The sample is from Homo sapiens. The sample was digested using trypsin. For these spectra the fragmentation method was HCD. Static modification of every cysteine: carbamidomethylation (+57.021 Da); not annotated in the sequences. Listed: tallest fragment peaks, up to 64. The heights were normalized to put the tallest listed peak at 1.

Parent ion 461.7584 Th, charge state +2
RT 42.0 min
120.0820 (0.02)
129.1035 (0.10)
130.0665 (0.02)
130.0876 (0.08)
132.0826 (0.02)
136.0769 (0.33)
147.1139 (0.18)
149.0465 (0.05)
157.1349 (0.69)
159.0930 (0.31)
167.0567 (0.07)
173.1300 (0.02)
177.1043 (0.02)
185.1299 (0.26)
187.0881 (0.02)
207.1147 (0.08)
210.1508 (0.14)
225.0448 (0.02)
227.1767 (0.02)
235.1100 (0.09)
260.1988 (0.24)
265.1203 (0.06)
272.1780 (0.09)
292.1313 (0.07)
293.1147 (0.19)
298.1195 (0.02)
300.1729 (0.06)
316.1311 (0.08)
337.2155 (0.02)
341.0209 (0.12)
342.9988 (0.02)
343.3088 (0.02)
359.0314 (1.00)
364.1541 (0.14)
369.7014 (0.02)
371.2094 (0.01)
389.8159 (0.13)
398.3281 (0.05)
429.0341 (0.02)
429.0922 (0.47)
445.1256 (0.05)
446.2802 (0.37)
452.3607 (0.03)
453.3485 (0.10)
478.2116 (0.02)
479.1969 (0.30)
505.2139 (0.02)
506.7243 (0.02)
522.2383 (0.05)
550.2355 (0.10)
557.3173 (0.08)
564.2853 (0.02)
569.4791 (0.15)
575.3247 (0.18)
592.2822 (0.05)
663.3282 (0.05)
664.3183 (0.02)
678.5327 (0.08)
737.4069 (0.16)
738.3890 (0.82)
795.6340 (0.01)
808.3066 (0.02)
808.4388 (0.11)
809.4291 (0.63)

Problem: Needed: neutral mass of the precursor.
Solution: 921.502 Da, found by subtracting 1.00728 from the m/z and multiplying the difference by 2.

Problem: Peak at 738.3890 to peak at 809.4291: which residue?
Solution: The step is 71.0401; alanine (A) has residue mass 71.0371 and matches it.

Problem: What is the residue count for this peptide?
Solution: It has 7 residues.

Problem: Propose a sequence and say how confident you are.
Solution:
1. LAYQ(deam)WLK | 0.99

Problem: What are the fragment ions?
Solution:
147.1139 y1
260.1988 y2
446.2802 y3
575.3247 y4
738.3890 y5
369.7014 y5(2+)
809.4291 y6
185.1299 b2
129.1035 y1-H2O
130.0876 y1-NH3
557.3173 y4-H2O
157.1349 a2
207.1147 int(AY-CO)
235.1100 int(AY)
265.1203 int(YQ(deam)-CO)
272.1780 int(WL-CO)
293.1147 int(YQ(deam))
300.1729 int(WL)
316.1311 int(Q(deam)W)
364.1541 int(AYQ(deam))
479.1969 int(YQ(deam)W)
550.2355 int(AYQ(deam)W)
592.2822 int(YQ(deam)WL)
136.0769 imm(Y)
159.0930 imm(W)

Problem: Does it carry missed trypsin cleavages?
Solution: No missed sites.

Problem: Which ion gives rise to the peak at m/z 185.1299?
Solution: Assignment for m/z 185.1299: b2, i.e. the first 2 residues (LA), charge 1+.

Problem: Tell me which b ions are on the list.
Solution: b2.

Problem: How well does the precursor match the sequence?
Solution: +6.8 ppm, based on a calculated m/z of 461.7553.